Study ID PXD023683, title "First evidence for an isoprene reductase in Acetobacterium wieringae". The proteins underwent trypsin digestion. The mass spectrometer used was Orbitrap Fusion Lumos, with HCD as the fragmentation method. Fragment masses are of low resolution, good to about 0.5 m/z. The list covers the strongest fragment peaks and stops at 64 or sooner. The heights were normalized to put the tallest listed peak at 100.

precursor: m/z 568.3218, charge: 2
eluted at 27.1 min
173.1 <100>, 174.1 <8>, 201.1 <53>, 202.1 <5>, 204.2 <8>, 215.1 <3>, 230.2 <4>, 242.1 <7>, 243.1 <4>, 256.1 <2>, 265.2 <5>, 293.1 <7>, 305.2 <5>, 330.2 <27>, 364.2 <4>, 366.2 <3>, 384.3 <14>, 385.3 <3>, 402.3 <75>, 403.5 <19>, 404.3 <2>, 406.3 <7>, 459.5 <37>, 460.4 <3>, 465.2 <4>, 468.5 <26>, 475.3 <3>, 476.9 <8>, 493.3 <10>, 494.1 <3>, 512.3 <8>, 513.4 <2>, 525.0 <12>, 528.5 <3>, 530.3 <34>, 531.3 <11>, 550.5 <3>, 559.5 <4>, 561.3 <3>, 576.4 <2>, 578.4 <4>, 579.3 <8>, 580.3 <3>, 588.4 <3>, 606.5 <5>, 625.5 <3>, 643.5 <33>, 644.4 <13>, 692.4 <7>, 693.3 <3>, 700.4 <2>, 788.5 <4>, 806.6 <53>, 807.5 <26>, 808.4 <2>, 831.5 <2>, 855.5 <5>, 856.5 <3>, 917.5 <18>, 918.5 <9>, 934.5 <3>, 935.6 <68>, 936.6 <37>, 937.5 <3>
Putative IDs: {"SLEYLKPTGK": 0.99}
Modified residues: none
Chemical formula: C52H86N12O16
Theoretical neutral mass: 1134.6285 Da
Error: +0.5 ppm
Matched intensity: 81%
Bond coverage: 8 of 9
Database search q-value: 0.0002
Observed mass: 1134.629 Da
Fragment assignments: y2+ = 204.2, y3+ = 305.2, y4+ = 402.3, y5+ = 530.3, y6+ = 643.5, y7+ = 806.6, y8+ = 935.6, y8++ = 468.5, y9++ = 525.0, b2+ = 201.1, b3+ = 330.2, b4+ = 493.3, b5+ = 606.5, b7+ = 831.5, y4-H2O+ = 384.3, y5-H2O+ = 512.3, y6-H2O+ = 625.5, y7-H2O+ = 788.5, y8-H2O+ = 917.5, y8-H2O++ = 459.5, b4-H2O+ = 475.3, a2+ = 173.1, a4+ = 465.2, a5+ = 578.4, b4+ isotope = 494.1, y5+ isotope = 531.3, y6+ isotope = 644.4, y7+ isotope = 807.5, y8+ isotope = 936.6